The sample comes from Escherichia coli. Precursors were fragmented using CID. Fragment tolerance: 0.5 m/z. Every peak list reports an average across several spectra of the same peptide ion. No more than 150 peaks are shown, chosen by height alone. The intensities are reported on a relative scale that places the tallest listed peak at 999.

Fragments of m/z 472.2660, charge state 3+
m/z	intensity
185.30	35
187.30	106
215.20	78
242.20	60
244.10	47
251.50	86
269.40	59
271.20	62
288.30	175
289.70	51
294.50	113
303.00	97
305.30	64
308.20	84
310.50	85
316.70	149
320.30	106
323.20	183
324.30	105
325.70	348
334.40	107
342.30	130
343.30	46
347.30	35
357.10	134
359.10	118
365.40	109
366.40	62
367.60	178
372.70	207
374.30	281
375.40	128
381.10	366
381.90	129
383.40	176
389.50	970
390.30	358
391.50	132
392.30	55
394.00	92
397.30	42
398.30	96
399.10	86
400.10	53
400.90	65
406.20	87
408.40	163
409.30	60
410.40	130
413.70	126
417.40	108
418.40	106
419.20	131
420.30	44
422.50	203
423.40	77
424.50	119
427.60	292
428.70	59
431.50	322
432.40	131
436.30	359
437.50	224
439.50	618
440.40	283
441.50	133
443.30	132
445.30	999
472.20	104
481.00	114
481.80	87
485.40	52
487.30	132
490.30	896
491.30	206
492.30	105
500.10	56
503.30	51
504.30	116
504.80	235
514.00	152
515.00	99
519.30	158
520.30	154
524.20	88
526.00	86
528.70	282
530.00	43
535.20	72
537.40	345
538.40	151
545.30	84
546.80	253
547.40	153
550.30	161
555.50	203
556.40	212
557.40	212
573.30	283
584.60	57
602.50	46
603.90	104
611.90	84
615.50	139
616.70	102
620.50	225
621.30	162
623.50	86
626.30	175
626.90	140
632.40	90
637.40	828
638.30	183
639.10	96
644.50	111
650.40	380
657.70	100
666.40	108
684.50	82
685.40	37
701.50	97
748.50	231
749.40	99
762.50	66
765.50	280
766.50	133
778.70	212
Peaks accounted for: 288.30 (y2 +LR), 637.40 (y5 +M[Oxidation]TT), 765.50 (y6 +Q), 383.40 (y6²⁺), 615.50 (y10²⁺), 323.20 (b3 +KGH), 436.30 (b4 +L), 537.40 (b5 +T), 650.40 (b6 +L), 325.70 (b6²⁺), 514.00 (b9²⁺ +QM[Oxidation]T), 271.20 (y2-NH3), 305.30 (b3-H2O), 389.50 (y3 or b7²⁺), 490.30 (y4 or y8²⁺), 538.40 (b5 isotope), 638.30 (y5 isotope), 766.50 (y6 isotope)
Peptide: KGHLTLQM[Oxidation]TTLR
Estimated confidence: 0.99
Other contenders: none
Modifications: oxidation on M8
Elemental formula: C60H107N19O18S
Calculated monoisotopic mass: 1413.7762 Da
Bonds covered: 8 of 11
Protein match: Phenylalanine--tRNA ligase alpha subunit (pheS, P08312)
Residues the ladder does not order: K1-G2, M8-T9, L11-R12